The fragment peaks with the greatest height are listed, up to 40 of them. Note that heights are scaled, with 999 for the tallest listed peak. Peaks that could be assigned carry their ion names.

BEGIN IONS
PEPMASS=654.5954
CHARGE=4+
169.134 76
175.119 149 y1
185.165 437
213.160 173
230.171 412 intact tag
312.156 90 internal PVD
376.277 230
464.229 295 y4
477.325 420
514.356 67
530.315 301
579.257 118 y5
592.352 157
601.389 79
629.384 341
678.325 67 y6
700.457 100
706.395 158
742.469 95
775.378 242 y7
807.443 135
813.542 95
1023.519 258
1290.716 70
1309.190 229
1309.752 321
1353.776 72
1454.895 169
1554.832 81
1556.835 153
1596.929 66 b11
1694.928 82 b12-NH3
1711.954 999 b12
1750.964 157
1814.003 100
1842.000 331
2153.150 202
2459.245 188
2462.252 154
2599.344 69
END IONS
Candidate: [TMT6plex]-TAGRPGK[TMT6plex]ENINDEPVDMSAR [fairly confident]
PTMs: a TMT 6/10/11-plex tag on the N-terminus and a TMT 6/10/11-plex tag on K7; Molecular formula: C103[13C]8H185N31[15N]2O37S; Mass error: -0.5 ppm; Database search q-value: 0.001

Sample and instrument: The sample was sourced from Homo sapiens. Sample conditions: strain: iPSC line with NKX2-1 GFP and SFTPC tdTomato reporters; material: iPSC-derived alveolar epithelial type 2 cells; genotype: doxycycline-inducible KRAS G12D in AAVS1; extract: whole proteome; tmt mix: doxycycline vs vehicle. Proteins were digested with trypsin. Measured on Q Exactive HF-X. Fragments with a clear isotope pattern were recalculated as singly charged ions.